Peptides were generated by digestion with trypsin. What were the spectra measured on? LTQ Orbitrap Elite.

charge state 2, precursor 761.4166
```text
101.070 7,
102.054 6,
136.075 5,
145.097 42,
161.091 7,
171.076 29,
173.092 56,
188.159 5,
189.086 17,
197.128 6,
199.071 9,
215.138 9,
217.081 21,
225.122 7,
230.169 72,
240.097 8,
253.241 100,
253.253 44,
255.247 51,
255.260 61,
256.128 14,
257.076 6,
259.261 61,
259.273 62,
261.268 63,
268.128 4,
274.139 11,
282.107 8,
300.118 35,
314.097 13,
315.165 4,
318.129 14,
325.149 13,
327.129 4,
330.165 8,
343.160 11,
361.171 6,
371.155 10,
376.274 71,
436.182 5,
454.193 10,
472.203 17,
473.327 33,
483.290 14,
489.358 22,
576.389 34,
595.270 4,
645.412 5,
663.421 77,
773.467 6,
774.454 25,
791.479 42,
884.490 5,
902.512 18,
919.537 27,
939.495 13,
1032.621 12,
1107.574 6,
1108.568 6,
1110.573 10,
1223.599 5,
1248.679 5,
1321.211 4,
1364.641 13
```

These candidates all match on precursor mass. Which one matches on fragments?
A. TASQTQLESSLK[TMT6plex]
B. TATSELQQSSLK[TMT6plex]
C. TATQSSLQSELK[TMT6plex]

TATSELQQSSLK[TMT6plex], candidate B.

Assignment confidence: 99%
Peak labels: 376.274: y1; 489.358: y2; 576.389: y3; 663.421: y4; 791.479: y5; 919.537: y6; 1032.621: y7; 173.092: b2; 274.139: b3; 361.171: b4; 645.412: y4-H2O; 773.467: y5-H2O; 774.454: y5-NH3; 902.512: y6-NH3; 256.128: b3-H2O; 343.160: b4-H2O; 472.203: b5-H2O; 145.097: a2; 300.118: int. TSE-H2O; 318.129: int. TSE; 330.165: int. SEL; 101.070: immonium Q; 102.054: immonium E; 230.169: tag ion